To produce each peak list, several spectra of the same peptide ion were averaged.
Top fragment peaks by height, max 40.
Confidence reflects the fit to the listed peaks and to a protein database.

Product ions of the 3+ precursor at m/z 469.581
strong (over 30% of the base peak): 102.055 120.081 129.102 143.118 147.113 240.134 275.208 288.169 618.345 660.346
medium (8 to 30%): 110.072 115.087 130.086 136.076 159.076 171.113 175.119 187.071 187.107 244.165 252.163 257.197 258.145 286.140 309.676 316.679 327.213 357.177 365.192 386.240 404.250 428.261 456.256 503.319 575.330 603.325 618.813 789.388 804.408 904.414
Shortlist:
1) GIREFGEDVEKK - 99%
Formula: C61H99N17O21 | Intensity explained: 80% | From protein: Ubiquinone biosynthesis accessory factor UbiK (ubiK, Q46868) | Location: 21-32 | Organism: Escherichia coli
Peak labels: 147.113: y1; 275.208: y2; 404.250: y3; 503.319: y4; 252.163: y4(2+); 618.345: y5; 309.676: y5(2+); 804.408: y7; 618.813: y10(2+); 171.113: b2; 327.213: b3; 456.256: b4; 603.325: b5; 660.346: b6; 789.388: b7; 904.414: b8; 129.102: y1-H2O; 130.086: y1-NH3; 257.197: y2-H2O; 386.240: y3-H2O; 365.192: y6-H2O(2+); 143.118: a2; 428.261: a4; 575.330: a5; 159.076: GE-CO internal; 187.071: GE internal; 240.134: EK-H2O internal; 258.145: EK internal; 102.055: Imm-E; 120.081: Imm-F

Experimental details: The sample is from Escherichia coli. How were the ions fragmented? By HCD.